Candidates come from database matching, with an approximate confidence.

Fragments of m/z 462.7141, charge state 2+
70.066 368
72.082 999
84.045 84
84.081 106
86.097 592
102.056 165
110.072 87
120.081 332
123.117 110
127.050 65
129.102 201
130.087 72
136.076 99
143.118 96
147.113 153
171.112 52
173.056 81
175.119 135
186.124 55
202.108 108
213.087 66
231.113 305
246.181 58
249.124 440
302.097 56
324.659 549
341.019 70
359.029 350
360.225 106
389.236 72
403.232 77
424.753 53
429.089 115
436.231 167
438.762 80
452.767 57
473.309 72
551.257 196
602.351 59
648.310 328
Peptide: EFPDNFR
P(correct): 0.95
Mods: none | Theoretical neutral mass: 923.4137 Da | Precursor mass error: -0.1 ppm | Order not shown by the fragments: E1-F2, N5-F6
Explained peaks: 70.07 imm. P; 84.05 imm. E-H2O; 102.06 a1; 120.08 imm. F; 175.12 y1; 249.12 a2; 324.66 y5++; 436.23 y3; 551.26 y4; 648.31 y5

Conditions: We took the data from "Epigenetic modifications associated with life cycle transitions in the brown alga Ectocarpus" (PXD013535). Organism of origin: Ectocarpus siliculosus. Experimental condition: strain: Ec32; material: histones from isolated nuclei; extract: acid-extracted histones, SDS-PAGE gel band, protease digest. Protease for the digest: trypsin. Fragmentation by HCD; spectra measured on Q Exactive HF-X.